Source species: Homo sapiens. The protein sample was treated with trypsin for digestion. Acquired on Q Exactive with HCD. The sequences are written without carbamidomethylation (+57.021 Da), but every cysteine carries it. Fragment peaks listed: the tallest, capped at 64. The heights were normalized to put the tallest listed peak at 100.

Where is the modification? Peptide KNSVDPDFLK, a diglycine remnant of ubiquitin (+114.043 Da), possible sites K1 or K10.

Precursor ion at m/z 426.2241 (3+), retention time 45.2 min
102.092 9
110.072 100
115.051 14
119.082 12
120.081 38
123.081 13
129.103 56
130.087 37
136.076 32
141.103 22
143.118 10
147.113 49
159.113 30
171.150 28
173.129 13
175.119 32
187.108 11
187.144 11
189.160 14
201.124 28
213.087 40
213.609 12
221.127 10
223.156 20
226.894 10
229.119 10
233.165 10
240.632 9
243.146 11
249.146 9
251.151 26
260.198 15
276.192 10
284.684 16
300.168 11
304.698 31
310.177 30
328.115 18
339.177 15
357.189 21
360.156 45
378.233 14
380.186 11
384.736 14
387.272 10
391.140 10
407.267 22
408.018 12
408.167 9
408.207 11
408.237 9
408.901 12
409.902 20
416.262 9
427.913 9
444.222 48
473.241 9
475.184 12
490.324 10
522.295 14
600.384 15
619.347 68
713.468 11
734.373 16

Compatible with y1 at 147.113, b3 at 444.222 and y5 at 619.347: K1. Not compatible: K10. Modified at K1: K[+114.0429]NSVDPDFLK.

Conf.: high, 99%
What each peak is:
mz,ion
120.081,imm F
129.103,y1-H2O
130.087,y1-NH3
147.113,y1
213.609,b3-H2O++
260.198,y2
310.177,y5++
328.115,DPD internal
339.177,b2-H2O
357.189,b2
360.156,PDF internal
407.267,y3
444.222,b3
473.241,PDFL internal
475.184,DPDF internal
522.295,y4
619.347,y5
734.373,y6